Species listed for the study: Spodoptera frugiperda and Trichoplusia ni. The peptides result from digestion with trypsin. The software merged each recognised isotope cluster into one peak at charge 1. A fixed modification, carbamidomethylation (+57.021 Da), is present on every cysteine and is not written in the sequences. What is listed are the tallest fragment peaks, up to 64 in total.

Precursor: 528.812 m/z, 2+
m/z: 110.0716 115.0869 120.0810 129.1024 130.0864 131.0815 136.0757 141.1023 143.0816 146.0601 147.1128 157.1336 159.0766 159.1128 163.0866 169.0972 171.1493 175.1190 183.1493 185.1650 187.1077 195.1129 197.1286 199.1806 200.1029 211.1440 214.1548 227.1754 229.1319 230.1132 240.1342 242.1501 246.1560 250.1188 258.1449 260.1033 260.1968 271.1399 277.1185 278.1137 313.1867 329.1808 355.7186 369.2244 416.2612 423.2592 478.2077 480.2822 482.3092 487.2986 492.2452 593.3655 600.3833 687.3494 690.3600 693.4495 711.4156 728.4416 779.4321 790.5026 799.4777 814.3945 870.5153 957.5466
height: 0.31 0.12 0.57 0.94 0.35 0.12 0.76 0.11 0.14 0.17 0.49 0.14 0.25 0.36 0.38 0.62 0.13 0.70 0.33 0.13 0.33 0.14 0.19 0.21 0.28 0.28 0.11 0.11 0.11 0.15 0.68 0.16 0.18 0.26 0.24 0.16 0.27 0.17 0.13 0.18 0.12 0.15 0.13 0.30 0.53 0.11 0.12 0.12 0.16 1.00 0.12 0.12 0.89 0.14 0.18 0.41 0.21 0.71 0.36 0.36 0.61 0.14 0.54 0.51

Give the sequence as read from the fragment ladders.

The uncharged mass of the precursor at m/z 528.812 (2+) is 1055.609 Da.

The y ions, taken from the C-terminus, build up from water plus a proton (19.018):
y1 175.1190: +156.1012 = R
y2 246.1560: +71.0370 = A
y4 416.2612: +170.1052 = possibly A + V, or G + L/I
y5 487.2986: +71.0374 = A
y6 600.3833: +113.0847 = L/I
y7 728.4416: +128.0583 = Q
y8 799.4777: +71.0361 = A
y9 870.5153: +71.0376 = A
y10 957.5466: +87.0313 = S
Beyond the last y ion, up to the whole peptide (MH+): 99.07 = V

b series (read from the N-terminus; start 1.007, a proton):
b2 187.1077: +186.1004 = possibly S + V
b3 258.1449: +71.0372 = A
b4 329.1808: +71.0359 = A

Reading, N- to C-terminus: VSAAQLA{170.1052}AR (unresolved stretches are given as masses). L = Leu or Ile.

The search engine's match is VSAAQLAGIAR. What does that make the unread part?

170.1052 Da is GI, whose residues add up to 170.106.
Whole peptide: calculated 1055.609 Da, measured 1055.609.

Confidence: 0.99
Assigned peaks:
mz,ion
115.0869,internal AA-CO
131.0815,internal SA-CO
143.0816,internal AA
159.0766,internal SA
159.1128,a2
169.0972,b2-H2O
175.1190,y1
187.1077,b2
200.1029,internal AQ
214.1548,internal QL-CO
229.1319,y2-NH3
230.1132,internal SAA
240.1342,b3-H2O
242.1501,internal QL
246.1560,y2
258.1449,b3
271.1399,internal AAQ
313.1867,internal AQL
329.1808,b4
416.2612,y4
487.2986,y5
600.3833,y6
711.4156,y7-NH3
728.4416,y7
799.4777,y8
870.5153,y9
957.5466,y10